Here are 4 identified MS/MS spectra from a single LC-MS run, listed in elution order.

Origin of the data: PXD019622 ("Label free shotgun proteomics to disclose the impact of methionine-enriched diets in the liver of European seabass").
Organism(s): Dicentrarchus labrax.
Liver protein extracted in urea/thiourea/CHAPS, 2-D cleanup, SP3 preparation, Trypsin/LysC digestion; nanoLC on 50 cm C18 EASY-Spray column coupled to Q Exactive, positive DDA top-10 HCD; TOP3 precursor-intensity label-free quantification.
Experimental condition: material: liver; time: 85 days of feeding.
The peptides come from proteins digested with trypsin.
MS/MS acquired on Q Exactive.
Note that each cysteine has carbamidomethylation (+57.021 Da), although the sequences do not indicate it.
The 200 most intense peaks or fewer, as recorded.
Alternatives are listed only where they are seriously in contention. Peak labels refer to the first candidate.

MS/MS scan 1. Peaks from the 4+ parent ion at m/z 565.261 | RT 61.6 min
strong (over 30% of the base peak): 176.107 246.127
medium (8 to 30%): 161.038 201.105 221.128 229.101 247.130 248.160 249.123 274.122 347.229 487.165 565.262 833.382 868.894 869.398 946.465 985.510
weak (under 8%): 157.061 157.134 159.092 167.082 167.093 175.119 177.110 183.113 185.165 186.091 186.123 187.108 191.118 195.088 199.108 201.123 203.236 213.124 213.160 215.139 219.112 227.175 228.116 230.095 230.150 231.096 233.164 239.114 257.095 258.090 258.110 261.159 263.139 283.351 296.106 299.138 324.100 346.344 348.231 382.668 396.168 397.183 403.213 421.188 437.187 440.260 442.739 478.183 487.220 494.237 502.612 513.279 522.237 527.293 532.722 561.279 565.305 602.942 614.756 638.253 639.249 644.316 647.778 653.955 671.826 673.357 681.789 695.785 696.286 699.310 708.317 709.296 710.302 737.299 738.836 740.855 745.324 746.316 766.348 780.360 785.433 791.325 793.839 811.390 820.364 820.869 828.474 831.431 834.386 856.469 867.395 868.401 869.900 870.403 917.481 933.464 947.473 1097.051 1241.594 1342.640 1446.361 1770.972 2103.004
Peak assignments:
230.150	y2-H2O
246.127	a2
247.130	a2 M+1
248.160	y2
274.122	b2
347.229	y3
348.231	y3 M+1
397.183	HTTG internal
421.188	b3
437.187	ICY internal
487.165	CYY internal
522.237	b4
565.262	p^4
647.778	b11-H2O^2
671.826	y11^2
673.357	y5
820.364	y13^2
820.869	y13^2 M+1
833.382	y6
834.386	y6 M+1
868.894	y14^2
869.398	y14^2 M+1
869.900	y14^2 M+2
870.403	y14^2 M+3
946.465	y7
947.473	y7 M+1
1241.594	y10
1342.640	y11
Possible identities:
#1 CLFTPCHTTGHICYYVTK (prob. 99%)
Matched intensity: 39% | Stretches of unproven order: C1-L2, C6-H7, T9-H11, T17-K18

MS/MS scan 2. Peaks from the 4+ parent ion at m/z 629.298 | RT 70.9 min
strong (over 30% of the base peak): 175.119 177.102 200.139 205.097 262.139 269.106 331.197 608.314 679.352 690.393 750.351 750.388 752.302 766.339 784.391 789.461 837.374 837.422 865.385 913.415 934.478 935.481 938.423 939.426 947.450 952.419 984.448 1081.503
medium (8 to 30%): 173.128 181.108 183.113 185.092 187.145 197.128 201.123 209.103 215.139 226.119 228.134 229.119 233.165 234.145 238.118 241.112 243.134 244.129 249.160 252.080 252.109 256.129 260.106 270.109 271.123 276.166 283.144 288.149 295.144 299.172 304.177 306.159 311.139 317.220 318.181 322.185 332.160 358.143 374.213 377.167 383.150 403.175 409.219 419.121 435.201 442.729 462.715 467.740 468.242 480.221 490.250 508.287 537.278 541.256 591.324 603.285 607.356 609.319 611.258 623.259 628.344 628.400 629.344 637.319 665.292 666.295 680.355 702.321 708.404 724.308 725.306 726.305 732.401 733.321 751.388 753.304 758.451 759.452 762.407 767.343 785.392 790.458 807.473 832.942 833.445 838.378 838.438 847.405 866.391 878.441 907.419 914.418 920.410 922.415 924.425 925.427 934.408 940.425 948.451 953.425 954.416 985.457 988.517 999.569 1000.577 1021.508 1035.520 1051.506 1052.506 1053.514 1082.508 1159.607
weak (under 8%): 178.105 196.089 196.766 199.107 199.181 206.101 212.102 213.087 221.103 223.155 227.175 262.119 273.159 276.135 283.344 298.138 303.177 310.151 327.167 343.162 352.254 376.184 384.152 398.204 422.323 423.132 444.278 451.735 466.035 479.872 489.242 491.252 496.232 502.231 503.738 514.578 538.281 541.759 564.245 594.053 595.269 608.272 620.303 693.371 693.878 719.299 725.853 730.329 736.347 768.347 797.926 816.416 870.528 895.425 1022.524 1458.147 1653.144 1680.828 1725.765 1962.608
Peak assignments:
241.112	a2
244.129	y2-H2O
262.139	y2
269.106	b2
270.109	b2 M+1
377.167	y3
383.150	b3
384.152	b3 M+1
468.242	a4
490.250	y4
491.252	y4 M+1
496.232	b4
611.258	b5
637.319	y5
719.299	b12-NH3^2
725.306	b6
726.305	b6 M+1
784.391	y6
785.392	y6 M+1
895.425	y14^2
947.450	y7
948.451	y7 M+1
Possible identities:
#1 MHNIDNPDKHDHIYFFLDDK (prob. 90%)
Matched intensity: 13% | Stretches of unproven order: M1-H2, P7-I13, D19-K20

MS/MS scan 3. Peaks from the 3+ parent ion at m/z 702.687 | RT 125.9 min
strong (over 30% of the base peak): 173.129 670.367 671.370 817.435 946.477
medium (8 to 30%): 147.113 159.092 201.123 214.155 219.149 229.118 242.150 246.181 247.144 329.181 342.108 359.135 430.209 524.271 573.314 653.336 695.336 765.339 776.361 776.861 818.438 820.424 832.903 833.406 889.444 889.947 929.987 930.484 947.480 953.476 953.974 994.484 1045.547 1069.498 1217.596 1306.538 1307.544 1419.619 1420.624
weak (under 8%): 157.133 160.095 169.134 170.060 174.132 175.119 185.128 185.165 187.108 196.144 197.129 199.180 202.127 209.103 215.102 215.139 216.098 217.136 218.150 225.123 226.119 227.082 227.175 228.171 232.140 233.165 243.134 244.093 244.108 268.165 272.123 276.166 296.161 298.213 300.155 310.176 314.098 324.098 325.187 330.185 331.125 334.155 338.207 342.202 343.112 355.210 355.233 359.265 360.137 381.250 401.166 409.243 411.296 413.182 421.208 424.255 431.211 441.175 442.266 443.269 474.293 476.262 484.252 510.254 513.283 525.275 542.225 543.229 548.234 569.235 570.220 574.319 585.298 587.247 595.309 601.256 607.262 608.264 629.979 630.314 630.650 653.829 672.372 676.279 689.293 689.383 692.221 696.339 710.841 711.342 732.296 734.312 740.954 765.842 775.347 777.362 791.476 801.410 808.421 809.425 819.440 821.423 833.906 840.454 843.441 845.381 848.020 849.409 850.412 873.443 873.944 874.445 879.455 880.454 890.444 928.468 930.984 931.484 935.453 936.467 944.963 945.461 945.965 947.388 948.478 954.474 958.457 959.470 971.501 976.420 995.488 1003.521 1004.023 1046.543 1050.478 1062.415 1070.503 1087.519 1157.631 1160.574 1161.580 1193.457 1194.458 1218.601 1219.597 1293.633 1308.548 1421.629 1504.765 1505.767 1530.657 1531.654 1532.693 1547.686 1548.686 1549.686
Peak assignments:
147.113	y1
173.129	a2
174.132	a2 M+1
201.123	b2
202.127	b2 M+1
228.171	y2-H2O
246.181	y2
329.181	b3
330.185	b3 M+1
331.125	SQD internal
355.233	LQL internal
359.265	y3
424.255	b4-H2O
442.266	b4
443.269	b4 M+1
474.293	y4
689.383	y6
710.841	y12^2
711.342	y12^2 M+1
776.361	y13^2
776.861	y13^2 M+1
777.362	y13^2 M+2
801.410	b7
820.424	y7
821.423	y7 M+1
832.903	y14^2
833.406	y14^2 M+1
833.906	y14^2 M+2
889.444	y15^2
889.947	y15^2 M+1
890.444	y15^2 M+2
935.453	y8
944.963	y16-NH3^2
945.461	y16-NH3^2 M+1
945.965	y16-NH3^2 M+2
953.476	y16^2
953.974	y16^2 M+1
954.474	y16^2 M+2
1050.478	y9
Possible identities:
#1 SLQLLMDRVDDMSQDIVK (prob. 99%)
Matched intensity: 28% | Stretches of unproven order: S1-L2, R8-V9, S13-Q14
Further peaks fit a co-eluting peptide: WGDVEFPPPFGR [z=2] - y1 175.119, y2 232.140, b2 244.108, b3 359.135, y4 476.262, y5 573.314, b5 587.247, y6 670.367, b6 734.312, y7 817.435, y8 946.477, y9 1045.547, y10 1160.574, y11 1217.596

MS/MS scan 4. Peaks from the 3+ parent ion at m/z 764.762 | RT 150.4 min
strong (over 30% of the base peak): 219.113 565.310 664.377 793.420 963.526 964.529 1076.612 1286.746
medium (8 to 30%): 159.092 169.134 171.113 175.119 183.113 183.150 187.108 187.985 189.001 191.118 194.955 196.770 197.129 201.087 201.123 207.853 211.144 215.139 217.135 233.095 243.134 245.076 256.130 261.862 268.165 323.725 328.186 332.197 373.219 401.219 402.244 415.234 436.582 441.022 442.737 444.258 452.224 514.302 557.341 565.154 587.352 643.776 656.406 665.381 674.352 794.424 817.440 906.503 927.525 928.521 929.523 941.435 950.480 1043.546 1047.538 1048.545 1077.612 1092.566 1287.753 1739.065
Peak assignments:
171.113	LG internal
175.119	y1
183.113	TV-H2O internal
183.150	PI-CO internal
191.118	a2
197.129	IT-H2O internal
201.123	TV internal
211.144	PI internal
215.139	IT internal
219.113	b2
233.095	MT internal
243.134	LE internal
332.197	b3
415.234	b4-H2O
452.224	y3
514.302	b5-H2O
565.310	y4
664.377	y5
665.381	y5 M+1
793.420	y6
794.424	y6 M+1
906.503	y7
963.526	y8
964.529	y8 M+1
1076.612	y9
1077.612	y9 M+1
1286.746	y11
1287.753	y11 M+1
Possible identities:
#1 AFITVLEMTPILGIEVINYR (prob. 99%)
Matched intensity: 62% | Stretches of unproven order: A1-F2, T4-T9, P10-I11, N18-Y19